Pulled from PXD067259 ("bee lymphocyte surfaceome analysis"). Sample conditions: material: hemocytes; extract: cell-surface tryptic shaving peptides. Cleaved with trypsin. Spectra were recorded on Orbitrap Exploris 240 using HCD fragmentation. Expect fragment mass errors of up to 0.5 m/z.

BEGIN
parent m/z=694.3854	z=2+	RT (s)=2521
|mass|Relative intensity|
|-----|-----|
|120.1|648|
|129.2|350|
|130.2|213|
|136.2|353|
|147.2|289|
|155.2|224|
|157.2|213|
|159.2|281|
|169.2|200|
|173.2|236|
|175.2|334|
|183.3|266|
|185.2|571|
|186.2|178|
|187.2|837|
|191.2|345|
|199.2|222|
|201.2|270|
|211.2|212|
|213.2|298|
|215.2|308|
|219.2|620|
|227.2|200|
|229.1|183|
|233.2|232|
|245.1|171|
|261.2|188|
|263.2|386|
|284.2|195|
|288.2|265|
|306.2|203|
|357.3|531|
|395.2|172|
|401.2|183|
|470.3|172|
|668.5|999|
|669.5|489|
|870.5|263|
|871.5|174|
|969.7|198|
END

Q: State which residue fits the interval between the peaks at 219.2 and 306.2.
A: The residue mass of serine (S) is 87.0, which matches the gap of 87.0.

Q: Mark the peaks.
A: y1 at 175.2; y6 at 668.5; y8 at 870.5; y9 at 969.7; b2 at 219.2; b3 at 306.2; y1-H2O at 157.2; b2-H2O at 201.2; b4-H2O at 401.2; a1 at 120.1; a2 at 191.2; b3-H2O or y2 at 288.2; y6 isotope at 669.5; y8 isotope at 871.5

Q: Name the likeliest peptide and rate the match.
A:
1) M[Oxidation]ASLVSDPLIGLR: 0.99

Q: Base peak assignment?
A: The peak at m/z 668.5 is assigned to y6, which represents the last 6 residues (PLIGLR), charge 1+.

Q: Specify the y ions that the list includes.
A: y1, y6, y8 and y9.